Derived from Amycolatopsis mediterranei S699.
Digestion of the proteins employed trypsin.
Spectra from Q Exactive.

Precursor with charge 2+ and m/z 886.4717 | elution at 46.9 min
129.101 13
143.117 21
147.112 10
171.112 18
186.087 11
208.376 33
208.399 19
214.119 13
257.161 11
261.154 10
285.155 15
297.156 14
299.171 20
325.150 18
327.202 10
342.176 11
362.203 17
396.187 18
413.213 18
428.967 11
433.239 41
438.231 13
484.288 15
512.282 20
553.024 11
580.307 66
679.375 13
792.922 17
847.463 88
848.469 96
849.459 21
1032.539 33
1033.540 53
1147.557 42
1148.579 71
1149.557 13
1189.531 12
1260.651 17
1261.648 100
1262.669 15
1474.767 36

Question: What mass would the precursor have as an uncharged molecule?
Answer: Multiplying (m/z − 1.00728) by 2 gives a neutral mass of 1770.929 Da.

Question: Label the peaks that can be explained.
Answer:
147.112 → y1 +K
261.154 → y2 +N
362.203 → y3 +T
433.239 → y4 +A
580.307 → y5 +F
679.375 → y6 +V
847.463 → y8 +PA
1032.539 → y10 +GQ
1260.651 → y12 +ID
171.112 → b2 +AV
299.171 → b3 +Q
413.213 → b5 +GG
512.282 → b6 +V
129.101 → y1-H2O
396.187 → b5-NH3
143.117 → a2
484.288 → a6
186.087 → int QG
214.119 → int GGV
285.155 → int VQG
297.156 → int QPA
327.202 → int GGVI
342.176 → int VQGG

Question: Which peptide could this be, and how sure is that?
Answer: AVQGGVIDGQPAVFATNK
Confidence in the match: 0.99

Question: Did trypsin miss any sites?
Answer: None present.

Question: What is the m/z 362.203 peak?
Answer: The peak at m/z 362.203 comes from y3, that is, the last 3 residues (TNK), charge 1+.